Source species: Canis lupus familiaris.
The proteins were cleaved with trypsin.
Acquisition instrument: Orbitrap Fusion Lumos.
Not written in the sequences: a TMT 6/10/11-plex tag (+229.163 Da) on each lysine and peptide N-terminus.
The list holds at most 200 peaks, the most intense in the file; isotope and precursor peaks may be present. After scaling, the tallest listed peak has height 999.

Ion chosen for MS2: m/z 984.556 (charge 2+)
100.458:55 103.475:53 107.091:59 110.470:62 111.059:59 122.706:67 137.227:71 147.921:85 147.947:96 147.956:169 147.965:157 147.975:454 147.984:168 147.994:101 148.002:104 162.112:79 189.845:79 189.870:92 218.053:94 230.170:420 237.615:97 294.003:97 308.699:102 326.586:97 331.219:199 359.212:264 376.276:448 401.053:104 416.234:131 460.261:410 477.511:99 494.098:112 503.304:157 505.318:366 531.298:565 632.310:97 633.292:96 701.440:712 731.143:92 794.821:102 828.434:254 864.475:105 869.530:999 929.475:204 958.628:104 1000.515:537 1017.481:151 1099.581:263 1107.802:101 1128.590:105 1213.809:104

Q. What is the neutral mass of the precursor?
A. Mass (neutral) 1967.097 Da, computed as (m/z − 1.00728) × 2.

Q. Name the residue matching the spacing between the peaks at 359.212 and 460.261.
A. A gap of 101.049 fits threonine (T), residue mass 101.048.

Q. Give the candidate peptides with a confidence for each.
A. ETAPAETAVPAPVEK (confidence 0.99)

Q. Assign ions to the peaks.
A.
  376.28 y1+
  505.32 y2+
  701.44 y4+
  869.53 y6+
  359.21 b1+
  460.26 b2+
  531.30 b3+
  828.43 b6+
  929.48 b7+
  1000.52 b8+
  1099.58 b9+
  331.22 a1+
  503.30 a3+
  230.17 tag ion

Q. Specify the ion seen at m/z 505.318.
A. The peak at m/z 505.318 belongs to y2+, i.e. the last 2 residues (EK), charge 1+.

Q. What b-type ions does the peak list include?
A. b1, b2, b3, b6, b7, b8 and b9.

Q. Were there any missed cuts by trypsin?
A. No missed cleavages.